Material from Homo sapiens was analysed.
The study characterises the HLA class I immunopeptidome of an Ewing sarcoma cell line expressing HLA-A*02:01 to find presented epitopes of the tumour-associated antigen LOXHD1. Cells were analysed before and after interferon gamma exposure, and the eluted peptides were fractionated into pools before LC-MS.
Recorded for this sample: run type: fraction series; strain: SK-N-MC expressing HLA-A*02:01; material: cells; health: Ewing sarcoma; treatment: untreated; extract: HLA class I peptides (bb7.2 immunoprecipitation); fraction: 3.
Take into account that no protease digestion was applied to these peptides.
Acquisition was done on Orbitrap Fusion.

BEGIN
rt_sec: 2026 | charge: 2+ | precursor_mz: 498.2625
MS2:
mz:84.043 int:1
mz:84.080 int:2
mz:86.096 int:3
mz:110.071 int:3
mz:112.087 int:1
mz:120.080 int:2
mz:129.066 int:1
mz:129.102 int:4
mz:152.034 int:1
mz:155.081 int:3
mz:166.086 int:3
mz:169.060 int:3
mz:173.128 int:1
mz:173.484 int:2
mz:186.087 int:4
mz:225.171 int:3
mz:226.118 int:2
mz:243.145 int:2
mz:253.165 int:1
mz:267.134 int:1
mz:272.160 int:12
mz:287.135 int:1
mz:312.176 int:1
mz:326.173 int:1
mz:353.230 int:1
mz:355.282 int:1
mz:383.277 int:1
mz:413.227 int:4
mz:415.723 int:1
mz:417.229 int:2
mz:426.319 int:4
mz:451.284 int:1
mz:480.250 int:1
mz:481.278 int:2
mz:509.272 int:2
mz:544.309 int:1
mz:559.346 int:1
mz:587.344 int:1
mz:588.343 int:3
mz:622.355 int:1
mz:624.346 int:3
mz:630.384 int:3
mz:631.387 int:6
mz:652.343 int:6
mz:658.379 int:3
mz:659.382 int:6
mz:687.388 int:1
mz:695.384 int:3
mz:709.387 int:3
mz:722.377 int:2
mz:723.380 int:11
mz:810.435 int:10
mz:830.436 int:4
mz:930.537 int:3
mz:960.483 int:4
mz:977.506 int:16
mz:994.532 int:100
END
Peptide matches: {"GQTSINKTF": "probable"}
Modified residues: none
Elemental formula: C43H70N12O15
Explained intensity: 16%
Bonds covered: 6 of 8
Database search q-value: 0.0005
Order not shown by the fragments: G1-Q2, N6-K7
Peak identities: 84.043: imm(Q-NH3) | 84.080: imm(K-NH3) | 86.096: imm(L/I) | 120.080: imm(F) | 166.086: y1 | 169.060: b2-NH3 | 186.087: b2 | 267.134: y2 | 287.135: b3 | 415.723: b8 2+ | 509.272: y4 | 622.355: y5 | 709.387: y6 | 810.435: y7 | 830.436: b8